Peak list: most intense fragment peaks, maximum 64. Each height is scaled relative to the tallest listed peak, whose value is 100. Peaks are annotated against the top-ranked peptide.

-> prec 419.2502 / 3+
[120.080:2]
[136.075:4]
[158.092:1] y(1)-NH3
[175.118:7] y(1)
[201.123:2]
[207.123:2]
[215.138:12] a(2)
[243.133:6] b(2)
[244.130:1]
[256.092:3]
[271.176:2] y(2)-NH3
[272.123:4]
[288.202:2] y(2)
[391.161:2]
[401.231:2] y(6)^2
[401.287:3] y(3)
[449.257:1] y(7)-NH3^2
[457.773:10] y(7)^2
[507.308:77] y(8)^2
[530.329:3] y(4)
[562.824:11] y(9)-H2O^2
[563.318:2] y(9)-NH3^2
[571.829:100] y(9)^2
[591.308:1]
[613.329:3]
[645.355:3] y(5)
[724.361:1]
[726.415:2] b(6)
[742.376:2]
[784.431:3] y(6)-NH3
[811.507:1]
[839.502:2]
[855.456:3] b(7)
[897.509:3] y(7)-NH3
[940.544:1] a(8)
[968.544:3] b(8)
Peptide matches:
1) IEVLRDELLR, 65%
2) IEVLRDEILR, 30%

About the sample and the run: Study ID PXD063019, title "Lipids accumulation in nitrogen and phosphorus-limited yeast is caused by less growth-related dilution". The study covers Yarrowia lipolytica and Rhodotorula toruloides. Recorded for this sample: strain: IFO0880; material: cells; method: label-free data-dependent acquisition, Orbitrap Fusion Lumos. Digestion was done with trypsin. Fragmentation: HCD.